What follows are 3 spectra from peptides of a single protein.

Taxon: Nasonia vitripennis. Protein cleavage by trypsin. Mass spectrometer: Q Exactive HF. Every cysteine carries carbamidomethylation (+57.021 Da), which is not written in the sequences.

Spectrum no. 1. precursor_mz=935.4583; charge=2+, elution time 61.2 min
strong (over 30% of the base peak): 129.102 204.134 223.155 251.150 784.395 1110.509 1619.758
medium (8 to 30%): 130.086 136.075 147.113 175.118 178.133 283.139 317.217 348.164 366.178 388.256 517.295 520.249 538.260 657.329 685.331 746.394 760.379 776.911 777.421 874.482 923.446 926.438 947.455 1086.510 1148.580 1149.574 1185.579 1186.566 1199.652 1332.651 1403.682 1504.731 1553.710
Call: HIDTAFVYYNEEAIGK, confident
Peak annotations: 147.113 is y1 | 204.134 is y2 | 317.217 is y3 | 388.256 is y4 | 517.295 is y5 | 760.379 is y7 | 923.446 is y8 | 1086.510 is y9 | 1185.579 is y10 | 1332.651 is y11 | 1403.682 is y12 | 1504.731 is y13 | 1619.758 is y14 | 251.150 is b2 | 366.178 is b3 | 538.260 is b5 | 685.331 is b6 | 784.395 is b7 | 947.455 is b8 | 1110.509 is b9 | 129.102 is y1-H2O | 130.086 is y1-NH3 | 348.164 is b3-H2O | 520.249 is b5-H2O | 223.155 is a2 | 926.438 is parent-H2O^2+ | 136.075 is Y immonium

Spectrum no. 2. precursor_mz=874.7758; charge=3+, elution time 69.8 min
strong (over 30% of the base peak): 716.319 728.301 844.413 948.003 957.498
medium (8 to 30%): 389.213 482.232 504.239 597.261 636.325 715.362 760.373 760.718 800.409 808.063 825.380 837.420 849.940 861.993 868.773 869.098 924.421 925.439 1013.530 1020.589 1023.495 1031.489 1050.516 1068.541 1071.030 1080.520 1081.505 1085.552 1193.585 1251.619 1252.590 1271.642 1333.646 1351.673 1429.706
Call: LSSGHDMPVVGLGTWQIKPDDVDR, probable
Peak annotations: 389.213 is y3 | 504.239 is y4 | 716.319 is y6 | 844.413 is y7 | 957.498 is y8 | 1085.552 is y9 | 1271.642 is y10 | 636.325 is y10^2+ | 1429.706 is y12 | 715.362 is y12^2+ | 800.409 is y14^2+ | 849.940 is y15^2+ | 948.003 is y17^2+ | 1013.530 is y18^2+ | 1071.030 is y19^2+ | 808.063 is y22^3+ | 482.232 is b5 | 597.261 is b6 | 728.301 is b7 | 924.421 is b9 | 1023.495 is b10 | 1080.520 is b11 | 1193.585 is b12 | 1351.673 is b14 | 1068.541 is y9-NH3 | 1333.646 is b14-H2O | 760.373 is b15-H2O^2+ | 868.773 is parent-H2O^3+ | 869.098 is parent-NH3^3+

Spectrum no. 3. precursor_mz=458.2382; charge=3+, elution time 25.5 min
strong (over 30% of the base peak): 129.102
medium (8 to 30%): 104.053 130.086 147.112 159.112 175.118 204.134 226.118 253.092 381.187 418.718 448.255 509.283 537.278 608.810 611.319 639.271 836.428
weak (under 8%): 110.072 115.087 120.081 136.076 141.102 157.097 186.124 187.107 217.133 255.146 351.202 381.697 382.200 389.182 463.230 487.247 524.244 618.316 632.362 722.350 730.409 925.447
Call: GVKDHPQYPFGK, confident
Peak annotations: 147.112 is y1 | 204.134 is y2 | 351.202 is y3 | 448.255 is y4 | 611.319 is y5 | 836.428 is y7 | 418.718 is y7^2+ | 487.247 is y8^2+ | 608.810 is y10^2+ | 157.097 is b2 | 537.278 is b5 | 381.697 is b7^2+ | 925.447 is b8 | 463.230 is b8^2+ | 130.086 is y1-NH3 | 186.124 is y2-H2O | 187.107 is y2-NH3 | 722.350 is y6-NH3 | 129.102 is a2 | 509.283 is a5 | 226.118 is int(PQ) | 253.092 is int(DH) | 381.187 is int(KDH) | 389.182 is int(PQY) | 110.072 is H immonium | 120.081 is F immonium | 136.076 is Y immonium

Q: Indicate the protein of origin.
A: NADP-dependent oxidoreductase domain-containing protein (100116032, A0A7M7G397).

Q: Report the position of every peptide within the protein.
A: LSSGHDMPVVGLGTWQIKPDDVDR (33-56), HIDTAFVYYNEEAIGK (68-83), GVKDHPQYPFGK (339-350).

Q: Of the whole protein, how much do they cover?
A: 15% coverage, from 52 of 352 residues.